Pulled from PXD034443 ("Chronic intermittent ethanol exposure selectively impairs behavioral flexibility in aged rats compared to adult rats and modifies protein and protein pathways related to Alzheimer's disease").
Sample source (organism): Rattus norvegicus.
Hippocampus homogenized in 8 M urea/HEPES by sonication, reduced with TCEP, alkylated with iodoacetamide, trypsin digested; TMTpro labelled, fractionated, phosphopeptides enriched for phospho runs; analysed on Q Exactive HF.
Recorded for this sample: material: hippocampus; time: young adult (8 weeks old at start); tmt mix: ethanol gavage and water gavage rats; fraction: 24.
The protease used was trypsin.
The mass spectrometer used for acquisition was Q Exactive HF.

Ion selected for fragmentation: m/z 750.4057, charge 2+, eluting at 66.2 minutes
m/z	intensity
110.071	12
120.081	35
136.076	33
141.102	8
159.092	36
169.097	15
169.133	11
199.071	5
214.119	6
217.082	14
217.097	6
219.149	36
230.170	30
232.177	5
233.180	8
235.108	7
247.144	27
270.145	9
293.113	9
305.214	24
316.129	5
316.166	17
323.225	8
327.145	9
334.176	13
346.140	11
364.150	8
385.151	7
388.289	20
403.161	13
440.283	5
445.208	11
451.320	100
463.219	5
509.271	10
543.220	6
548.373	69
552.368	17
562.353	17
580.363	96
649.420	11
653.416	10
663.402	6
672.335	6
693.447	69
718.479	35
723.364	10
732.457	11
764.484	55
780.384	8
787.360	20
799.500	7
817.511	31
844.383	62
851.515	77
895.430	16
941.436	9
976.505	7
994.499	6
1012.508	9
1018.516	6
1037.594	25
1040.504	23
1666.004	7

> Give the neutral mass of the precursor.
1498.797 Da, from (m/z − 1.00728) × 2.

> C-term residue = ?
Lysine, symbol K.

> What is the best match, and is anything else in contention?
VFSEWSAIEK[TMTpro] (almost certain, 99%)

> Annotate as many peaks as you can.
[(451.320, "y1"), (580.363, "y2"), (851.515, "y5"), (693.447, "y3"), (764.484, "y4"), (159.092, "imm(W)"), (219.149, "a2"), (120.081, "imm(F)"), (247.144, "b2"), (1037.594, "y6"), (305.214, "intact tag"), (316.166, "b3-H2O"), (562.353, "y2-H2O"), (217.082, "int(SE)"), (403.161, "int(SEW)"), (334.176, "b3"), (346.140, "int(FSE-H2O)"), (445.208, "b4-H2O"), (364.150, "int(FSE)"), (235.108, "int(FS)"), (385.151, "int(SEW-H2O)"), (217.097, "int(FS-H2O)"), (316.129, "int(EW)"), (199.071, "int(SE-H2O)"), (463.219, "b4")]

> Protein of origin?
Sorting nexin-4 (Snx4, A0A8I6AAD8), residues 261 to 270; the same sequence is also encoded elsewhere (other genes: 1).

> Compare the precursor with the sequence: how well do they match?
Compared with the calculated m/z (750.4069), the error amounts to -1.6 ppm.

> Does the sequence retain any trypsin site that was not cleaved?
Missed cleavages: none.

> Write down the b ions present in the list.
b2, b3 and b4.